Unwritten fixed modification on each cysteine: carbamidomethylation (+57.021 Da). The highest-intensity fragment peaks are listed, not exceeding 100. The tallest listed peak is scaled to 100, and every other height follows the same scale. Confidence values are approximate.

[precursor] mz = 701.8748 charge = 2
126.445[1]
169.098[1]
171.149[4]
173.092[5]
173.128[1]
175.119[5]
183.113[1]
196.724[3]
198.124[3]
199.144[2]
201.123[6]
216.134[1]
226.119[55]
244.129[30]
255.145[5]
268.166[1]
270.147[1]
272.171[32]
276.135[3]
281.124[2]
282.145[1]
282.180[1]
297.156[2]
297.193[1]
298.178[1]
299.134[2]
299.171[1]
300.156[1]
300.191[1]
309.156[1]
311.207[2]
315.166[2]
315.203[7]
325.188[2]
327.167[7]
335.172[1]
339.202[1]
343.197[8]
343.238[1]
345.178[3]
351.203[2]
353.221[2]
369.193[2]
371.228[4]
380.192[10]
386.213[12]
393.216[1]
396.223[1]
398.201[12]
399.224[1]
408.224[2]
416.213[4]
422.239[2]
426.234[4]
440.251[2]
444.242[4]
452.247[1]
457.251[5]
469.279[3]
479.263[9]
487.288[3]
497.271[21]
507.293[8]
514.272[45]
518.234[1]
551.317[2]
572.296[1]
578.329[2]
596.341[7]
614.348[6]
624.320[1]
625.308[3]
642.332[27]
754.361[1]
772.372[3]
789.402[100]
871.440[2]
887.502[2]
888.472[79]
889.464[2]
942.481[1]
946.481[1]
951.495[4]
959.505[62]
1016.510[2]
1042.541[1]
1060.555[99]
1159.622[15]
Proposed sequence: GSVVTAVFQGANPR
Match confidence: 99%
Calculated mass: 1401.7365 Da; Bond coverage: 11 of 13
Fragment ions: y1 = 175.119, y2 = 272.171, y3 = 386.213, y4 = 457.251, y5 = 514.272, y6 = 642.332, y7 = 789.402, y8 = 888.472, y9 = 959.505, y10 = 1060.555, y11 = 1159.622, b3 = 244.129, b4 = 343.197, b5 = 444.242, b7 = 614.348, y2-NH3 = 255.145, y6-NH3 = 625.308, y7-NH3 = 772.372, y8-NH3 = 871.440, y9-NH3 = 942.481, y10-H2O = 1042.541, b3-H2O = 226.119, b4-H2O = 325.188, b5-H2O = 426.234, b6-H2O = 497.271, b7-H2O = 596.341, a3 = 216.134, a4 = 315.203, internal-VV-CO = 171.149, internal-TA = 173.092, internal-VT-CO = 173.128, internal-VT-H2O = 183.113, internal-VV = 199.144, internal-VT = 201.123, internal-FQ = 276.135, internal-VVT-H2O = 282.180, internal-VVT = 300.191, internal-VVTA = 371.228

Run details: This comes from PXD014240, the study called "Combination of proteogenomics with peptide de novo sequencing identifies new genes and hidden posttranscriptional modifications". Source organism: Sordaria macrospora. Recorded for this sample: strain: R19027 (wild type); genotype: wild type; genome: PRJNA391581; material: mycelium; time: 7 days; medium: BMM liquid medium; method: trypsin digestion, pH 8. The protease here was trypsin.